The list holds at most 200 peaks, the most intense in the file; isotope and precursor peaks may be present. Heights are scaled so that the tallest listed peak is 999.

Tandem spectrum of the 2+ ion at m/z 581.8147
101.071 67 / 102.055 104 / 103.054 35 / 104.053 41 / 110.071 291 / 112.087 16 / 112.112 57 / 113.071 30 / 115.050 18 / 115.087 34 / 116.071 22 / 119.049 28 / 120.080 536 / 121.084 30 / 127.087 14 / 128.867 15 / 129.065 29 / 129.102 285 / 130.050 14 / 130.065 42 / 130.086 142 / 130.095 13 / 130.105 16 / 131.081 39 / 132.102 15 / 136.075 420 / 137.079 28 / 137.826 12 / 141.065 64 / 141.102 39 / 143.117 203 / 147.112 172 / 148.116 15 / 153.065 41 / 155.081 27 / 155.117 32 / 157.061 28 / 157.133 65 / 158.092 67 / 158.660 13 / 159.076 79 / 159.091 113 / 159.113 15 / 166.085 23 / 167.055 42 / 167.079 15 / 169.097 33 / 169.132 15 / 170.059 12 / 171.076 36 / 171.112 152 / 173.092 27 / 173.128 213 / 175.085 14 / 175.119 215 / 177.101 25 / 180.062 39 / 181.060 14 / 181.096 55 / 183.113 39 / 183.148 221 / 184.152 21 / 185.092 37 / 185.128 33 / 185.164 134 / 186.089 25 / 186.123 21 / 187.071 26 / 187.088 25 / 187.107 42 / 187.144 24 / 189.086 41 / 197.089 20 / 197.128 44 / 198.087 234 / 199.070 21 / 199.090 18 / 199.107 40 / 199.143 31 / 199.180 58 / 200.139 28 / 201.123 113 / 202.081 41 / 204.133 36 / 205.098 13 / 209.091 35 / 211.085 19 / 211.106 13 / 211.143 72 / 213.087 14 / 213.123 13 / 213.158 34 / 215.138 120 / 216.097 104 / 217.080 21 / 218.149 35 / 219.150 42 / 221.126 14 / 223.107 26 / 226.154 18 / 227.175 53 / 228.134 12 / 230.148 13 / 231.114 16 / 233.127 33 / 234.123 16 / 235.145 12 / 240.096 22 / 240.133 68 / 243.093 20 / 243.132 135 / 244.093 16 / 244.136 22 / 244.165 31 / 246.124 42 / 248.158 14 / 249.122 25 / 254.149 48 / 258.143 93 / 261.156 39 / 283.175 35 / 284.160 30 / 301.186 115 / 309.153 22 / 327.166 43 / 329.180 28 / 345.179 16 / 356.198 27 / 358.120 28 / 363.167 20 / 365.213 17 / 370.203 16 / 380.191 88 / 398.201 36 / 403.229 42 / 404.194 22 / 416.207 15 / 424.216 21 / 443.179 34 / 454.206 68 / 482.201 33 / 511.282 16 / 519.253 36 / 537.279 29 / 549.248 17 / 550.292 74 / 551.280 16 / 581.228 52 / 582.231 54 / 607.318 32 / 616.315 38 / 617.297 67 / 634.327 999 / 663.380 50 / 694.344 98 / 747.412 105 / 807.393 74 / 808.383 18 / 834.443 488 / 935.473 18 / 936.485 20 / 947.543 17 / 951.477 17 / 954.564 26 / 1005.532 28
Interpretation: ASGLSLPTFNR, probability 0.99
Mods: none; Monoisotopic mass: 1161.6142 Da; Backbone bonds with an ion: 7 of 10; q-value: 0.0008; Order not shown by the fragments: A1-S2, T8-N10
Peak assignments: Imm-R-NH3 at 112.087 | Imm-F at 120.080 | Imm-F+i at 121.084 | a2 at 131.081 | b2-H2O at 141.065 | y1-NH3 at 158.092 | b2 at 159.076 | y1 at 175.119 | b3-H2O at 198.087 | b3-H2O+i at 199.090 | b3 at 216.097 | internal SGL-H2O at 240.133 | internal SGL at 258.143 | a4 at 301.186 | y5-NH3²⁺ at 309.153 | b4 at 329.180 | internal TFN at 363.167 | b5-H2O at 398.201 | b5 at 416.207 | b6-H2O at 511.282 | y4 at 537.279 | y5-H2O at 616.315 | y5-NH3 at 617.297 | y5 at 634.327 | y6 at 747.412 | y7 at 834.443

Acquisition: The digestion used trypsin. Instrument = Q Exactive. Note that fragments of known charge are reported as if singly charged.